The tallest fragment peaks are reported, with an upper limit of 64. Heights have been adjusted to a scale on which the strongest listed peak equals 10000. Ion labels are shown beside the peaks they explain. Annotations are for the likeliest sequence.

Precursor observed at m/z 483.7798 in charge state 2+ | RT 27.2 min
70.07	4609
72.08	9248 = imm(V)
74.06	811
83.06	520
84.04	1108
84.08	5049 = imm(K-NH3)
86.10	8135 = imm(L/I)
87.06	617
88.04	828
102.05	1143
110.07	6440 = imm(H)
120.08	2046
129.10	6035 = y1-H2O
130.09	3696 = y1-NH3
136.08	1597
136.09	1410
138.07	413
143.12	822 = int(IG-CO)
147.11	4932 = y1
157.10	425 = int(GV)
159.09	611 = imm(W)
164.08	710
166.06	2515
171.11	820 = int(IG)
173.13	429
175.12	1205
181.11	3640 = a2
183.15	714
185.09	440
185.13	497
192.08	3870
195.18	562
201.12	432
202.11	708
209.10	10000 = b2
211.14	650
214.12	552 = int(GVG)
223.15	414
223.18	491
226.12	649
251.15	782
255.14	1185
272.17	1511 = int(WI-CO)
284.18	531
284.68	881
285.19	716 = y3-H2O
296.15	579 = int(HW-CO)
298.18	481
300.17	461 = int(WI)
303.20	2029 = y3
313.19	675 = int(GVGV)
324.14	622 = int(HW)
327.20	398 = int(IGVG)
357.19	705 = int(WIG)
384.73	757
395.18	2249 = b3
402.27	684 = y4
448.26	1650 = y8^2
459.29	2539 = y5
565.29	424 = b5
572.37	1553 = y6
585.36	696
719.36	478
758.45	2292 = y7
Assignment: AHWIGVGVK
Conf.: high, 99%
Formula: C46H71N13O10
Precursor error: +0.4 ppm
Intensity explained: 69%
Backbone bonds with an ion: 7 of 8
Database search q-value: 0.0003
Protein match: Inactive deaminase YJL070C (YJL070C, P40361)
Position in protein: 822-830
Organism: Saccharomyces cerevisiae
Order taken from the database: G7-V8

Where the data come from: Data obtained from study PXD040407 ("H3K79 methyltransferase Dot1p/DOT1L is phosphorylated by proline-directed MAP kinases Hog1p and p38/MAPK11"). Biological source: Saccharomyces cerevisiae. Sample details: material: purified Dot1p protein (gel band). Proteins were cut into peptides with trypsin. MS instrument: Q Exactive HF.